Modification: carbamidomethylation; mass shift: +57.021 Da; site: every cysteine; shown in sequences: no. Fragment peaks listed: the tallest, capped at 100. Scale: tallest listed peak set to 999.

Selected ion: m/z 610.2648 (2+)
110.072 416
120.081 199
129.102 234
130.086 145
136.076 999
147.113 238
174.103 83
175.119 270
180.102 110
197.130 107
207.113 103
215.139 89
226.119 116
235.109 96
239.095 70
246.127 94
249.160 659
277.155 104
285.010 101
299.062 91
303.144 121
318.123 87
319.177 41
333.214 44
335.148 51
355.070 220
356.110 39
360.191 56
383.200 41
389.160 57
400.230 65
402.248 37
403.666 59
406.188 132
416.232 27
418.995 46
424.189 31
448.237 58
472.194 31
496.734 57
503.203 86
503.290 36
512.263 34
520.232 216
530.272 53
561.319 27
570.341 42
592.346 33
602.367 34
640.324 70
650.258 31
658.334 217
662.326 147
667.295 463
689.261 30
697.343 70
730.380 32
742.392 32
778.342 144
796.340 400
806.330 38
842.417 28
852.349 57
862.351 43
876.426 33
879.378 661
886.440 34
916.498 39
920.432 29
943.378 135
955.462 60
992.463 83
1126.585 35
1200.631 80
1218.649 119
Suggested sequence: YLM[+15.9949]EFNACR [0.99]
PTMs: oxidation on M3
Calculated monoisotopic mass: 1218.5162 Da
Error: -0.9 ppm
Explained intensity: 52%
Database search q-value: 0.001
From protein: Complement component C8 alpha chain (C8a, Q8K182)
Position in protein: 490-498
Taxon: Mus musculus
Precursor neutral mass: 1218.515 Da
Stretches of unproven order: Y1-L2
What each peak is: {"immonium F": 120.08, "immonium Y": 136.08, "y1+": 175.12, "a2+": 249.16, "b2+": 277.16, "y2-NH3+": 318.12, "y2+": 335.15, "b3-CH4SO+": 360.19, "y3-NH3+": 389.16, "y3+": 406.19, "b3+": 424.19, "y7++": 472.19, "y4-NH3+": 503.20, "y4+": 520.23, "y5+": 667.30, "y6-H2O+": 778.34, "y6+": 796.34, "y7-CH4SO+": 879.38, "y7+": 943.38, "y8-CH4SO+": 992.46}

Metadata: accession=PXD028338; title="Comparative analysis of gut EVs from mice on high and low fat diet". Sample organism: Mus musculus. Sample conditions: material: small intestine-derived extracellular vesicles; treatment: high-fat diet; extract: ultracentrifugation and sucrose cushion EV pellet. Proteolysis: trypsin. Instrument for these spectra: Q Exactive HF.